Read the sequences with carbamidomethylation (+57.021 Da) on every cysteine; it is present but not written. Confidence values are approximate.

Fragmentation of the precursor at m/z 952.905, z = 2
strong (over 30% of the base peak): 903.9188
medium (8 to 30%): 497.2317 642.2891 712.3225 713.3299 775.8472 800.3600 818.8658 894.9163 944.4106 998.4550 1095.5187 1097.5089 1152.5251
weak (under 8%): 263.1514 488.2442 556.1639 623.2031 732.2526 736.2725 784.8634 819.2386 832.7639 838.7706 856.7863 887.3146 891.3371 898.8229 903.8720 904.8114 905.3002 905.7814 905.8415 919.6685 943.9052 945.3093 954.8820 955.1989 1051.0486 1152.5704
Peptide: GLS(ph)QEGTGPPTSAGEGHSR
How sure: favoured, 70%
Also possible: GLSQEGT(ph)GPPTSAGEGHSR - outside chance, 20%
Protein: E3 ubiquitin-protein ligase RNF213 (RNF213, Q63HN8)
Location: 215-233
Observed mass: 1903.795 Da
Peak identities (first sequence): p-H3PO4++ (903.9188), y11 (1095.5187), y12 (1152.5251), y17-H3PO4++ (818.8658), y10 (998.4550), p-H2O++ isotope (944.4106), y6 (642.2891), b5-H3PO4 (497.2317), y7 (713.3299), y8 (800.3600), b8-H3PO4 (712.3225), y16-NH3++ (775.8472), p-H2O++ (943.9052)

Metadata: The biological source of the sample is Homo sapiens. Protease used: trypsin. The instrument was autoflex.